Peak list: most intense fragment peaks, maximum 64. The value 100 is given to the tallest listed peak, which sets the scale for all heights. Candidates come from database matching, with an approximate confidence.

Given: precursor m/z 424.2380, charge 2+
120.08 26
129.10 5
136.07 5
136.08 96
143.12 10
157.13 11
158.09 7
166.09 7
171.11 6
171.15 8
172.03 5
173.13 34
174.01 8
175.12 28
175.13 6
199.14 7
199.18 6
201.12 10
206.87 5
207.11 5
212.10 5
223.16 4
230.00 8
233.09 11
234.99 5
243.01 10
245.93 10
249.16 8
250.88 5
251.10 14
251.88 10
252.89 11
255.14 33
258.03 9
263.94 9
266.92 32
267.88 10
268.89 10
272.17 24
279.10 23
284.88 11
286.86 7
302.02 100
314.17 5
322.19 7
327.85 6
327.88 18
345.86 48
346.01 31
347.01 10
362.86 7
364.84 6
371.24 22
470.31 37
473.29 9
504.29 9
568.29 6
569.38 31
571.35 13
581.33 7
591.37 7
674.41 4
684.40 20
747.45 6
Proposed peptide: YDVVVPR
ID confidence: 99%
Could also be: none found
Mods: none; Formula: C39H62N10O11; Theoretical neutral mass: 846.4600 Da; Precursor mass error: +1.8 ppm; Bonds covered: 6 of 6; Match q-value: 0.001; Order taken from the database: none
Peak labels: 136.08 = Imm-Y | 158.09 = y1-NH3 | 175.12 = y1 | 251.10 = a2 | 255.14 = y2-NH3 | 272.17 = y2 | 279.10 = b2 | 314.17 = int DVV | 371.24 = y3 | 470.31 = y4 | 569.38 = y5 | 684.40 = y6

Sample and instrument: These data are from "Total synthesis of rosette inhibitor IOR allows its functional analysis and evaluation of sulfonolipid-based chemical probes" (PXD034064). The study examines the function and protein binding partners of the bacterial sulfonolipid IOR-1A, an inhibitor of rosette formation in the choanoflagellate Salpingoeca rosetta. Synthetic photoaffinity IOR probes were applied to live cells or lysates of S. rosetta and of the bacteria Algoriphagus machipongonensis and Echinicola pacifica. After UV crosslinking, probe-bound proteins were enriched and identified by chemical proteomics. Photoaffinity probe (7.5 µM) labelling with UV crosslinking, then click chemistry to biotin-TAMRA. Streptavidin enrichment with on-bead trypsin/Lys-C digestion, or in-gel digestion. Nano-LC on a 50 cm C18 column, DDA on Q Exactive Plus/HF. Enzyme used for proteolysis: trypsin.